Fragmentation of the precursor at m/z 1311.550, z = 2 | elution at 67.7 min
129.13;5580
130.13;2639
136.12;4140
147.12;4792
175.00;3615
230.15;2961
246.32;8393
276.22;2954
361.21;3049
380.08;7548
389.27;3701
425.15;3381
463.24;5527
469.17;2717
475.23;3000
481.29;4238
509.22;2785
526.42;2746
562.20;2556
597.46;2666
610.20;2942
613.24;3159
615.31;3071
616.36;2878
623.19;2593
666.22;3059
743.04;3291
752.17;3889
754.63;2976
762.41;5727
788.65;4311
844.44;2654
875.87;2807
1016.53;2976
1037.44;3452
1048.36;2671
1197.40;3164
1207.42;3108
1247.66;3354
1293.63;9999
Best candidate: TDYTFDTTDHAFGIC(cam)DEGTNDVK
How sure: very high, 99%
PTMs: carbamidomethylation on C15 | Formula: C111H160N28O44S | Explained intensity: 45% | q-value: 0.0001 | Species: Salmonella phage | Order not fixed by the main ion series: T1-Y3, F5-T7, T8-H10, A11-F12, G13-I14, C15-D16, E17-T19
Annotated peaks:
  246.32 y2+
  380.08 b3+
  762.41 y7+
  129.13 y1-H2O+
  463.24 b4-H2O+
  147.12 y1+
  481.29 b4+
  136.12 imm Y
  1037.44 y9+
  1197.40 b10+
  1207.42 y11+
  361.21 y3+
  475.23 y4+
  610.20 b5-H2O+
  844.44 b7+

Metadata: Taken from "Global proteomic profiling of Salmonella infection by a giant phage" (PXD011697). The sample was taken from Salmonella phage SPN3US. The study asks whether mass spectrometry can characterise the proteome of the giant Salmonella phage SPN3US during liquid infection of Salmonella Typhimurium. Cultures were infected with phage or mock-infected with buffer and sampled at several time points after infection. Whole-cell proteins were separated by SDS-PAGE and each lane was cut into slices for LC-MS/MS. Experimental condition: material: cells; medium: M9CA medium with glucose. Digestion was done with trypsin. Measurements were performed with Orbitrap Fusion Lumos as the instrument. Fragment masses are of low resolution, good to about 0.5 m/z.